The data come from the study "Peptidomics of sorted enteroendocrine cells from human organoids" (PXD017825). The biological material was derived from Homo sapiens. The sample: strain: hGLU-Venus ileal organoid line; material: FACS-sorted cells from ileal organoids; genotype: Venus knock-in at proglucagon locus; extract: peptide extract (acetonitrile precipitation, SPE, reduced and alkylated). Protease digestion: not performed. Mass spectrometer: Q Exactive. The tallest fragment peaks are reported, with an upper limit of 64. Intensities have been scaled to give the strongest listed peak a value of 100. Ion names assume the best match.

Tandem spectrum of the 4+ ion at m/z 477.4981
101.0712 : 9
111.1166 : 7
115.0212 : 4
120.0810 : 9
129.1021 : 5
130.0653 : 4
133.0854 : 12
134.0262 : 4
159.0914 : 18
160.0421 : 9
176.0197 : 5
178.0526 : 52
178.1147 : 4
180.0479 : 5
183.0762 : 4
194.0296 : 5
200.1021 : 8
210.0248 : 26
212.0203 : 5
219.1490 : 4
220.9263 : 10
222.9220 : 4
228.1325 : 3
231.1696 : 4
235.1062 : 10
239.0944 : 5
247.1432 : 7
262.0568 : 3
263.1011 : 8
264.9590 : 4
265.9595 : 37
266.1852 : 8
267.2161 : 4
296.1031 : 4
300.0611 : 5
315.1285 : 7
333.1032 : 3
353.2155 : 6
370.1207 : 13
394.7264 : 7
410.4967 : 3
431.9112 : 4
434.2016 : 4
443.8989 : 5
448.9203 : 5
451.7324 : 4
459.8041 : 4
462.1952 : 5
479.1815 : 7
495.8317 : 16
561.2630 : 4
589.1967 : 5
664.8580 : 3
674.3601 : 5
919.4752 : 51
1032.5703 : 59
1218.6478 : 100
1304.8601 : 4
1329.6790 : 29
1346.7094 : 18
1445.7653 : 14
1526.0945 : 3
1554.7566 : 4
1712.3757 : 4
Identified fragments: 394.7264 -> y_6 2+ | 919.4752 -> y_7 +M | 1032.5703 -> y_8 +L | 1218.6478 -> y_9 +W | 1346.7094 -> y_10 +Q | 1445.7653 -> y_11 +V | 200.1021 -> b_2 +AQ | 315.1285 -> b_3 +D | 462.1952 -> b_4 +F | 561.2630 -> b_5 +V | 451.7324 -> y_7-NH3 2+ | 1329.6790 -> y_10-NH3 | 664.8580 -> y_10-H2O 2+ | 183.0762 -> b_2-NH3 | 434.2016 -> a_4 | 219.1490 -> internal FV-CO | 228.1325 -> internal VQ | 235.1062 -> internal DF-CO | 247.1432 -> internal FV | 263.1011 -> internal DF | 101.0712 -> immonium Q | 120.0810 -> immonium F | 159.0914 -> immonium W
Proposed sequence: AQDFVQWLMNTKRNR
Match confidence: secure
Chemical formula: C83H131N27O23S | Theoretical neutral mass: 1905.9632 Da | Explained intensity: 54% | Cleavages seen: 8 of 14 | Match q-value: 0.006 | From protein: Pro-glucagon (GCG, P01275) | Location: 71-85 | Neutral mass: 1905.963 Da